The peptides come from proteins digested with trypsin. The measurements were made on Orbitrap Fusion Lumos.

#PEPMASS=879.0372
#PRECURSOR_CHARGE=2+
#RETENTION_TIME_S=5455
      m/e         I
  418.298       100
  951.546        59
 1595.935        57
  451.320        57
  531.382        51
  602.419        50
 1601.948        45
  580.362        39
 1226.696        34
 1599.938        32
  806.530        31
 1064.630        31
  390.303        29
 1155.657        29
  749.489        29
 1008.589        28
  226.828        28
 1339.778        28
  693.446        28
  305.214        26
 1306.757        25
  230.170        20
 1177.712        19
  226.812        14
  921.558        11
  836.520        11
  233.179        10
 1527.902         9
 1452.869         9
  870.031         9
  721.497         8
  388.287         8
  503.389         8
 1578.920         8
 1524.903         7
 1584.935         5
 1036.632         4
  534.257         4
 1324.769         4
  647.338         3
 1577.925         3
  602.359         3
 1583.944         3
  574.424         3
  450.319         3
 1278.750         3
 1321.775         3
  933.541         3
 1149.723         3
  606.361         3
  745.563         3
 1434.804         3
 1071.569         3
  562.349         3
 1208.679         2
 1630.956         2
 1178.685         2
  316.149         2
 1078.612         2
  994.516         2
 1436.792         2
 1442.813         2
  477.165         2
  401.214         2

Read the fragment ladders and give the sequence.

Converting the precursor at m/z 879.0372 (2+) to neutral mass gives 1756.060 Da.

y ladder (C-terminus first), start = water + proton (19.018):
y1 451.320: +432.302 = K(+304.21)
y2 580.362: +129.042 = E
y3 693.446: +113.084 = L/I
y4 806.530: +113.084 = L/I
y5 921.558: +115.028 = D
y6 1008.589: +87.031 = S
y7 1155.657: +147.068 = F
y8 1226.696: +71.039 = A
y9 1339.778: +113.082 = L/I
The last y ion falls 417.29 short of MH+, which corresponds to L/I with the terminal +304.21

Series: b; read from: N-terminus; start: a proton (1.007):
b1 418.298: +417.291 = L/I with the terminal +304.21
b2 531.382: +113.084 = L/I
b3 602.419: +71.037 = A
b4 749.489: +147.070 = F
b5 836.520: +87.031 = S
b6 951.546: +115.026 = D
b7 1064.630: +113.084 = L/I
b8 1177.712: +113.082 = L/I
b9 1306.757: +129.045 = E
MH+ minus water minus the last b ion: 432.30 = K(+304.21)

Assigned peptide [TMTpro]-LIAFSDLLEK[TMTpro], theoretical mass 1756.063 Da. The steps do not tell L from I, so the letters chosen there are not shown by the ladders.

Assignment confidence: 0.99
Interpreted peaks: 305.21 = intact tag, 316.15 = int. SDL, 390.30 = a1+, 418.30 = b1+, 451.32 = y1+, 503.39 = a2+, 531.38 = b2+, 562.35 = y2-H2O+, 574.42 = a3+, 580.36 = y2+, 602.42 = b3+, 693.45 = y3+, 721.50 = a4+, 749.49 = b4+, 806.53 = y4+, 836.52 = b5+, 870.03 = precursor-H2O++, 921.56 = y5+, 933.54 = b6-H2O+, 951.55 = b6+, 1008.59 = y6+, 1036.63 = a7+, 1064.63 = b7+, 1149.72 = a8+, 1155.66 = y7+, 1177.71 = b8+, 1208.68 = y8-H2O+, 1226.70 = y8+, 1306.76 = b9+, 1321.78 = y9-H2O+, 1339.78 = y9+